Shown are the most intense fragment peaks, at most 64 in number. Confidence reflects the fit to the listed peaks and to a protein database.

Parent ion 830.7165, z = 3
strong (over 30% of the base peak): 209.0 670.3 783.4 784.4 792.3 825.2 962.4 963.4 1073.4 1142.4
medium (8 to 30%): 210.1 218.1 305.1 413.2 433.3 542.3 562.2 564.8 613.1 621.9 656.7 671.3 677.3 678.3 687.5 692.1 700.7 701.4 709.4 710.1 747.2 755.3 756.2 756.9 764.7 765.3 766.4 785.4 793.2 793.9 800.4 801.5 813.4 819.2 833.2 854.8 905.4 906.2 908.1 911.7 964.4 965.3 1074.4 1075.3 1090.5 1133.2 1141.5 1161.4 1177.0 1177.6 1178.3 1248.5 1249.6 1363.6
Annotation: {"y2": 218.1, "y3": 305.1, "y4": 433.3, "y5": 562.2, "y6": 677.3, "y7": 792.3, "y8": 905.4, "y9": 962.4, "y10": 1090.5, "y11": 1161.4, "y12": 1248.5, "y13": 1363.6, "y21++": 1141.5, "y22++": 1177.0, "b2": 209.0, "b4": 413.2, "b5": 542.3, "b6": 670.3, "b7": 783.4, "b11++": 621.9, "b13++": 700.7, "b14++": 764.7, "y10-NH3": 1073.4, "a7 or y21-H2O+++": 755.3, "b6 M+1": 671.3, "b7 M+1": 784.4, "y8 M+1": 906.2, "y9 M+1": 963.4, "y10-NH3 M+1": 1074.4, "y12 M+1": 1249.6}
Putative peptide: HAGFEQLKTDDSAQGLDDEQSAK
How sure: very strong
Mods: none
Cleavages seen: 18 of 22
Source protein: TSA1-like protein (NAI2, Q9LSB4)
Specificity: one end was not made by the enzyme
Residues whose order the peaks leave open: G3-F4, K8-D10, A22-K23

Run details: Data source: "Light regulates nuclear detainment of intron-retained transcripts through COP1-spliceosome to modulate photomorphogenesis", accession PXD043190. Sample organism: Arabidopsis thaliana. Experimental condition: genotype: DCS5 overexpression (YFP tag); treatment: immunoprecipitation bait DCS5 (YFP tag). The peptides result from digestion with trypsin. Data were collected with HCD fragmentation on Orbitrap Fusion. Low-resolution MS/MS; allow 0.5 m/z on fragment masses.